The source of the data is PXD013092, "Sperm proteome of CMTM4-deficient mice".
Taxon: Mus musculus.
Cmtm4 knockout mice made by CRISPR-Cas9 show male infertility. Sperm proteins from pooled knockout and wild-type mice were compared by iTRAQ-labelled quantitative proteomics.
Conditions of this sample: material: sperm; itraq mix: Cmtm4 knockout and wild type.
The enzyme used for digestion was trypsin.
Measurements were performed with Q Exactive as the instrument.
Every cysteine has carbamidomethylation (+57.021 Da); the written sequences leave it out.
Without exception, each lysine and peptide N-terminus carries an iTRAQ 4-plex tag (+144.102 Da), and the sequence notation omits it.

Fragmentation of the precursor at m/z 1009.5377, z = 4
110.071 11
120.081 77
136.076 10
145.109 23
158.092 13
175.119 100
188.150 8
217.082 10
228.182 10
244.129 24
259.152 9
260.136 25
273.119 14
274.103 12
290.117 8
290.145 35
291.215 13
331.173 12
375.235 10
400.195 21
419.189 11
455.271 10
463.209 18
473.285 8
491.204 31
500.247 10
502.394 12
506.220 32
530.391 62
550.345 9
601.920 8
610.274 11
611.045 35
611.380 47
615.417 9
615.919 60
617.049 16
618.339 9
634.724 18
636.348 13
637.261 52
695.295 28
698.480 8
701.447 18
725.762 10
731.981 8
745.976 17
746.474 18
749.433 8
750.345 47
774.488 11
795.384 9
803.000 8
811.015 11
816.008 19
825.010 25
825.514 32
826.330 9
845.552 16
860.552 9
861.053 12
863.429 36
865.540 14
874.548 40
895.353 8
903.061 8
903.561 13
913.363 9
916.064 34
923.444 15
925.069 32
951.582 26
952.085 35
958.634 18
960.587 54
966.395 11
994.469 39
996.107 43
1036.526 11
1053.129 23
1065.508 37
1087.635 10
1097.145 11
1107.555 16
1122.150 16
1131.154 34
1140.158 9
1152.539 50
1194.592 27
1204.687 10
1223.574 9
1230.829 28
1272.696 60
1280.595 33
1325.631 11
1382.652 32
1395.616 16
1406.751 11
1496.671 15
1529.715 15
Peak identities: 175.119 (y1), 290.145 (y2), 419.189 (y3), 506.220 (y4), 637.261 (y5), 750.345 (y6), 863.429 (y7), 994.469 (y8), 1065.508 (y9), 1152.539 (y10), 1223.574 (y11), 1280.595 (y12), 1395.616 (y13), 1496.671 (y14), 530.391 (b2), 698.480 (b4), 845.552 (b5), 958.634 (b6), 1230.829 (b7), 615.919 (b7^2), 745.976 (b9^2), 774.488 (b10^2), 825.010 (b11^2), 550.345 (b11^3), 874.548 (b12^2), 925.069 (b13^2), 617.049 (b13^3), 960.587 (b14^2), 996.107 (b15^2), 1053.129 (b16^2), 1140.158 (b18^2), 158.092 (y1-17), 273.119 (y2-17), 816.008 (b11-18^2), 865.540 (b12-18^2), 916.064 (b13-18^2), 951.582 (b14-18^2), 1087.635 (b17-18^2), 1131.154 (b18-18^2), 1204.687 (b19-18^2), 502.394 (a2), 217.082 (internal TD), 244.129 (internal TAA), 274.103 (internal TDG), 290.117 (internal SAM), 701.447 (internal PAFIK), 120.081 (imm. F), 136.076 (imm. Y), 145.109 (tag ion), 746.474 (b9^2+i), 825.514 (b11^2+i), 952.085 (b14-18^2+i)
Rank 1: LKPAFIKPYGTVTAANSSFLTDGASAMLIMSEDR
Estimated confidence: firm, 99%
Not ruled out: nothing close
Molecular formula: C172[13C]9H292N43[15N]3O53S2
Mass error: -0.1 ppm
Intensity explained: 66%
Cleavages seen: 28 of 33
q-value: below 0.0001
Organism: Mus musculus
Stretches of unproven order: L1-K2, P3-A4, P8-Y9, F19-L20